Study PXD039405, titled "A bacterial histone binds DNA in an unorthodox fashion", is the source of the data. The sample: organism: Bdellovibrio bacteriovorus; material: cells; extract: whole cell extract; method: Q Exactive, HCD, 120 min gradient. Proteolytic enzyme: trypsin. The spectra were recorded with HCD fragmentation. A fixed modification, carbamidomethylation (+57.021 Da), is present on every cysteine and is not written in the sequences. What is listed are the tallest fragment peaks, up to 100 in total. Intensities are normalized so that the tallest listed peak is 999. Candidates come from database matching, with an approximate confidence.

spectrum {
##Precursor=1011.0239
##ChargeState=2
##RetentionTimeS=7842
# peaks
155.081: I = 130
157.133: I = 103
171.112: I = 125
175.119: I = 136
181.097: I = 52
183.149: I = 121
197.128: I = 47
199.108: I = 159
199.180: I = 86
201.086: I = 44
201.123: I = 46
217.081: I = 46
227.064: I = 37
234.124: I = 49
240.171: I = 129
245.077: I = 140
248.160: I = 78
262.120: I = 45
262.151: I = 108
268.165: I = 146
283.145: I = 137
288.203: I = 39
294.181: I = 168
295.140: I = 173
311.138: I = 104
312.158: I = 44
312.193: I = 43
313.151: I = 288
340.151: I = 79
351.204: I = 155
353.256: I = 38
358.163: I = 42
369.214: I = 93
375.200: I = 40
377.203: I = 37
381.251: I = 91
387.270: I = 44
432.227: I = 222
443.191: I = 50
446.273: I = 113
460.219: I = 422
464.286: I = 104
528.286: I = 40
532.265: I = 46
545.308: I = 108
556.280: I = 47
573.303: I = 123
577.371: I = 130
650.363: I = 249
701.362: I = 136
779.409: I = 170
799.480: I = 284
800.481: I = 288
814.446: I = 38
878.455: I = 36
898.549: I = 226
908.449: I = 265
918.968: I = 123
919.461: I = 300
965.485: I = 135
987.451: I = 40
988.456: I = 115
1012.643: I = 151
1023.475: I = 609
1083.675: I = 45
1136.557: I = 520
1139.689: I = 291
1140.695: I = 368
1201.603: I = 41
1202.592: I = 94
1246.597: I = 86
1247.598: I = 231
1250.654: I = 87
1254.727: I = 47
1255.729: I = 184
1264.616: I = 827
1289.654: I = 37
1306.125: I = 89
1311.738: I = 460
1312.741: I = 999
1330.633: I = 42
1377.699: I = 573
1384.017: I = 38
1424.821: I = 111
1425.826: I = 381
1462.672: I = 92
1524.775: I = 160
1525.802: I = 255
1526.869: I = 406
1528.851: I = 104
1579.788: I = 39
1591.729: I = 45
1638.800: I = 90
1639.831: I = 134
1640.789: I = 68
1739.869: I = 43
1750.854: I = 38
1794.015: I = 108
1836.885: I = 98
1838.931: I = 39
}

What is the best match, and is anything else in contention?
1. AIPTNFIQIDEEGFALSR (very strong, 99%)

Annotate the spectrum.
- 157.133: a2
- 175.119: y1
- 262.151: y2
- 294.181: IPT-H2O internal
- 295.140: PTN-H2O internal
- 312.193: IPT internal
- 313.151: PTN internal
- 340.151: IDE-H2O internal
- 358.163: IDE internal
- 375.200: NFI internal
- 446.273: y4
- 460.219: PTNF internal
- 573.303: PTNFI internal
- 650.363: y6
- 701.362: PTNFIQ internal
- 779.409: y7
- 908.449: y8
- 918.968: y16²⁺
- 1023.475: y9
- 1136.557: y10
- 1246.597: y11-H2O
- 1247.598: y11-NH3
- 1264.616: y11
- 1377.699: y12
- 1524.775: y13
- 1638.800: y14
- 1739.869: y15

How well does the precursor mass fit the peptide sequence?
theoretical_mz=1011.0206; error=+3.3 ppm.

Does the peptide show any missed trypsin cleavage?
None present.

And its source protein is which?
Methyltransferase domain-containing protein (B9G79_01605, A0A1Z3N4E8, Bdellovibrio bacteriovorus), residues 2 to 19.